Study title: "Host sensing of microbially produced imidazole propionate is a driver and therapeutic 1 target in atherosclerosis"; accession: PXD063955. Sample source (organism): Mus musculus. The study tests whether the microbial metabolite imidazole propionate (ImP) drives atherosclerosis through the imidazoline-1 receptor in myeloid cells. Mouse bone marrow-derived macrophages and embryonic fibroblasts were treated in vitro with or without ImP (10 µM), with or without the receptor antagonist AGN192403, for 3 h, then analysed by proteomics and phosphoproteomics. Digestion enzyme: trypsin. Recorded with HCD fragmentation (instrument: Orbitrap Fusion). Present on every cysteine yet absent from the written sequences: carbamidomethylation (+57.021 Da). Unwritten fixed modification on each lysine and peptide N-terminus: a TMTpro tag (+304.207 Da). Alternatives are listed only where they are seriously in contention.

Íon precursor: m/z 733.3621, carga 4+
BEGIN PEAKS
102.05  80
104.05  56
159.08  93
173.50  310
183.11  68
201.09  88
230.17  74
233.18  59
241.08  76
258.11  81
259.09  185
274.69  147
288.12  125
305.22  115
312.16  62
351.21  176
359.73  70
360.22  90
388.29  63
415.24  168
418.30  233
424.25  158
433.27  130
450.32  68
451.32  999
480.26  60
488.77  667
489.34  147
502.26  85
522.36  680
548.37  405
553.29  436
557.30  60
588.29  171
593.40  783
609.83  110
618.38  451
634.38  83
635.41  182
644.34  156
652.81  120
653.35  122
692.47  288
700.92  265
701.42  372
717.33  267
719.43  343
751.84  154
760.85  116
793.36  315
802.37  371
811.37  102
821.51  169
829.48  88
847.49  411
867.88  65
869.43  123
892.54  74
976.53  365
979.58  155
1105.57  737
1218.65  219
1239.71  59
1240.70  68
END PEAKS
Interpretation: DHFGLEGDEESTMLEDSVSPK
Confidence: confident, 99%
Mods: only the fixed ones
Chemical formula: C113[13C]14H198N26[15N]4O46S
Calculated monoisotopic mass: 2929.4148 Da
Precursor error: +1.5 ppm
Matched intensity: 31%
Bond coverage: 11 of 20
Protein: Talin-1 (Tln1, P26039)
Residues: 407-427
Organism: Mus musculus
Fragment ions: y1 451.32 | y2 548.37 | y2++ 274.69 | y3 635.41 | y5 821.51 | b2 557.30 | b6++ 502.26 | b8++ 588.29 | b9++ 652.81 | b10++ 717.33 | b11++ 760.85 | b12++ 811.37 | y3-NH3 618.38 | y13-H2O++ 869.43 | b11-H2O++ 751.84 | b12-H2O++ 802.37 | b13-H2O++ 867.88 | immonium E 102.05 | immonium M 104.05 | whole tag 305.22
Looks chimeric with: LAETQEEISAEVAAK [z=3] - b2 489.34 | y2 522.36 | y3 593.40 | y4 692.47 | b4 719.43 | b5 847.49 | y6 892.54 | b6 976.53 | y7 979.58 | b7 1105.57 | b8 1218.65